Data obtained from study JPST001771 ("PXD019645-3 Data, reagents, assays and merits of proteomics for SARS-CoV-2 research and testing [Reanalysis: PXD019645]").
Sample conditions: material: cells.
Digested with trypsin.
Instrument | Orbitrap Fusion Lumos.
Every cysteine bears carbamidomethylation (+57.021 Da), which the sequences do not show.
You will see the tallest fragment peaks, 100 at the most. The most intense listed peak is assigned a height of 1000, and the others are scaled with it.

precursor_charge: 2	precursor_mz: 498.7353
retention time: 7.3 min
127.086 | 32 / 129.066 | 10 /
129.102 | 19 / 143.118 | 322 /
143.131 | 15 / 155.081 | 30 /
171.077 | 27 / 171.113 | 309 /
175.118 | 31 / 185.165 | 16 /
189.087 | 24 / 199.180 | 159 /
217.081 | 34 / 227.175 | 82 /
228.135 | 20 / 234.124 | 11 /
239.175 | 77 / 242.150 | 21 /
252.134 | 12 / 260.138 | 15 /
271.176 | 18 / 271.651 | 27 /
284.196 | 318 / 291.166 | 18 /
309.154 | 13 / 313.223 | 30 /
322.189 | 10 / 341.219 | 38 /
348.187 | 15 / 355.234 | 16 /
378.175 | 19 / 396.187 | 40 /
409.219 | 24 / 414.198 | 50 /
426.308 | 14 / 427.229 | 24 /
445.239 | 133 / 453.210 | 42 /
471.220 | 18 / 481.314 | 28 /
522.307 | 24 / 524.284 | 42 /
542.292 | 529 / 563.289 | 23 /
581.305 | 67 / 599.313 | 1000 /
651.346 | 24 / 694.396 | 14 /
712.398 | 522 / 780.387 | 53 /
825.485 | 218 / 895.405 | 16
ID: TDEELSFR - probable, 90%
Chemical formula: C42H65N11O17
Share of listed intensity explained: 5%
Bonds covered: 7 of 7
Residues the ladder does not order: none
Fragment matches: y6 = 780.387, b2 = 217.081, y1 = 175.118, y4 = 522.307, y5 = 651.346, y3 = 409.219, a2 = 189.087, y7 = 895.405, y2 = 322.189